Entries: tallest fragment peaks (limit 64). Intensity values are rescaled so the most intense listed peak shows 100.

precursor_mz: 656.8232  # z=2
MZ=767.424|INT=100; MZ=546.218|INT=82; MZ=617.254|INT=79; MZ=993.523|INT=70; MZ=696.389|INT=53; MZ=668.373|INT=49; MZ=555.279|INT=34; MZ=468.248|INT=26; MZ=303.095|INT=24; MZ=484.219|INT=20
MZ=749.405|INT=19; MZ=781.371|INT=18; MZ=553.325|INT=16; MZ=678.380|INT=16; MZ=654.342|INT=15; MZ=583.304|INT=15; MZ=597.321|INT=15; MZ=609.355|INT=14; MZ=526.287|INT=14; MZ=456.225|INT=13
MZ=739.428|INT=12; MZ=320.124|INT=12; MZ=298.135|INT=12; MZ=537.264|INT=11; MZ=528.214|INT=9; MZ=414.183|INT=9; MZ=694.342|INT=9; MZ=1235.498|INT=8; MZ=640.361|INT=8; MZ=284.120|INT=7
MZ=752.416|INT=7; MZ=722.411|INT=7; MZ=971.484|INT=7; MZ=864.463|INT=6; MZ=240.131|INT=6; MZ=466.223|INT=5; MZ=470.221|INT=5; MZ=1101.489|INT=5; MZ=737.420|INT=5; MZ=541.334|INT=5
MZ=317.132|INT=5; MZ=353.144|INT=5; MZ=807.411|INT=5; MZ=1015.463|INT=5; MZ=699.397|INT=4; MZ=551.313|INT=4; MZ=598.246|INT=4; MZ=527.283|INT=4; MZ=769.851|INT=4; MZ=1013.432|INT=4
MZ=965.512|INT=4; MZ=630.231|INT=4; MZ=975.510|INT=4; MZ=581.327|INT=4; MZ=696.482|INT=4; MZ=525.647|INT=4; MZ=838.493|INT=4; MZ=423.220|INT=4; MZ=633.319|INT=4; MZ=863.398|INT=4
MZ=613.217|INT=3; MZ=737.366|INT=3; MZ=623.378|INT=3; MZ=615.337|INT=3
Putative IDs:
* LVSPEGLAPEWD: 90%
Monoisotopic mass: 1311.6347 Da; Error: -2.2 ppm; Explained intensity: 54%; Observed mass: 1311.632 Da; Order not shown by the fragments: L1-E5, P9-E10, W11-D12
Annotation: 767.424 -> b8; 546.218 -> y4; 617.254 -> y5; 993.523 -> b10; 696.389 -> b7; 484.219 -> internal APEW; 749.405 -> b8-H2O; 678.380 -> b7-H2O; 583.304 -> b6; 526.287 -> b5; 739.428 -> a8; 320.124 -> y2; 528.214 -> y4-H2O; 975.510 -> b10-H2O

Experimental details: The peptides come from proteins digested with trypsin. Spectra were acquired on timsTOF Pro.